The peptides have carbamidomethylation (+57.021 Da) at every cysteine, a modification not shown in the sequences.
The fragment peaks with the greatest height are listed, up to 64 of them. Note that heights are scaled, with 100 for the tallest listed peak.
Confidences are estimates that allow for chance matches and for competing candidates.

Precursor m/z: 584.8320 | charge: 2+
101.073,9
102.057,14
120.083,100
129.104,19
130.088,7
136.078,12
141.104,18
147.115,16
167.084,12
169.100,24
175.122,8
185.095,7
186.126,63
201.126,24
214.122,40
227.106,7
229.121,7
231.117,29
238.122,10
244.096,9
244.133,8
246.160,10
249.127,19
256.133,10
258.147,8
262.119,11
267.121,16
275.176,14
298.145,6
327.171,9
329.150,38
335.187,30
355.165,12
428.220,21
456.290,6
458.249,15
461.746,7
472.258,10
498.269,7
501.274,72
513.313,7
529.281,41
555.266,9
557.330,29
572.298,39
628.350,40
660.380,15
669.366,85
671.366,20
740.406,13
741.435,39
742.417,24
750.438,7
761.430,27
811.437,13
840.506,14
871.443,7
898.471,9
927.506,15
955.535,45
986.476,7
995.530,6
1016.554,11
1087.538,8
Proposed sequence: NVDVIVGPEAR [probable, 90%]
Molecular formula: C50H85N15O17; Monoisotopic mass: 1167.6248 Da; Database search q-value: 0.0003; Source protein: Adenine phosphoribosyltransferase (apt, A0A1D2L5C2); Location: 51-61; Protein's organism: Brochothrix thermosphacta; Measured neutral mass: 1167.649 Da
Assignments:
m/z 102.06: imm(E)
m/z 175.12: y1
m/z 186.13: a2
m/z 214.12: b2
m/z 246.16: y2
m/z 298.15: internal PEA
m/z 329.15: b3
m/z 355.17: internal GPEA
m/z 428.22: b4
m/z 472.26: y4
m/z 529.28: y5
m/z 628.35: y6
m/z 741.44: y7
m/z 840.51: y8
m/z 955.54: y9

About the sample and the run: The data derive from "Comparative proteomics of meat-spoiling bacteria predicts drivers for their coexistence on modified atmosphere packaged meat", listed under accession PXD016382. Conditions of this sample: material: bacterial cells; medium: meat simulation medium; time: exponential growth phase. Digestion: trypsin. Spectra were acquired by HCD fragmentation; the instrument was Q Exactive HF-X.